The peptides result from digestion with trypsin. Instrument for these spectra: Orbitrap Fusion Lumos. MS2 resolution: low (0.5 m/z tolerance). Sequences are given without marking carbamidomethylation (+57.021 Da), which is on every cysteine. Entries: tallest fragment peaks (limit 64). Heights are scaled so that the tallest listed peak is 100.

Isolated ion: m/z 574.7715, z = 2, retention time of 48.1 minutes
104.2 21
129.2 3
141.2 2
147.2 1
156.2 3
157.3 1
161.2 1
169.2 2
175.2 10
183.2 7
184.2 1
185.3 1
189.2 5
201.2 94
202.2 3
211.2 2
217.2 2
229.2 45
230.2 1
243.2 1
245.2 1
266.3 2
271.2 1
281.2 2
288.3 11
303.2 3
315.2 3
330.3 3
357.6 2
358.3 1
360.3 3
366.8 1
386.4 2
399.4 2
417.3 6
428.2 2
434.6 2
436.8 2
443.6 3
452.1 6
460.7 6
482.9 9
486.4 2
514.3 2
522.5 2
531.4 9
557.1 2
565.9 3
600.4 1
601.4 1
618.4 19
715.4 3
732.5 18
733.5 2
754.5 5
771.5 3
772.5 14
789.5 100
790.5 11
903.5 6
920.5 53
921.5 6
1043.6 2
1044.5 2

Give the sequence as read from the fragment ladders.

Precursor m/z 574.7715, charge 2+, neutral mass 1147.528 Da.

y ions read from the C-terminal end; the starting point is water plus a proton (19.018):
y1 175.2: +156.2 = R
y2 288.3: +113.1 = L/I
y4 531.4: +243.1 = a gap that could be D + K/Q, or E + N, or G + W, or R + S
y5 618.4: +87.0 = S
y6 732.5: +114.1 = N
y7 789.5: +57.0 = G
y8 920.5: +131.0 = M
Spacing between the final y ion and MH+: 228.0 = a gap that could be D + L/I, or E + V, or M + P, or N + N

b ions: N-terminus first, starting mass one proton (1.007):
b2 229.2: +228.2 = a gap that could be D + L/I, or E + V, or M + P, or N + N
b3 360.3: +131.1 = M

Combined: [228.2]MGNS[243.1]LR. These steps give only the mass of each gap. Mass does not tell L from I, so L stands for either.

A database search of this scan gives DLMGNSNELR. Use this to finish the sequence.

Gap 228.2 -> DL (228.111)
Gap 243.1 -> NE (243.086)
The peptide's calculated mass is 1147.529 Da.

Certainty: 0.99
Fragment assignments: 104.2 imm. M | 175.2 y1 | 201.2 a2 | 229.2 b2 | 288.3 y2 | 360.3 b3 | 531.4 y4 | 565.9 p-H2O^2 | 618.4 y5 | 732.5 y6 | 733.5 y6 13C | 771.5 y7-H2O | 772.5 y7-NH3 | 789.5 y7 | 790.5 y7 13C | 903.5 y8-NH3 | 920.5 y8 | 921.5 y8 13C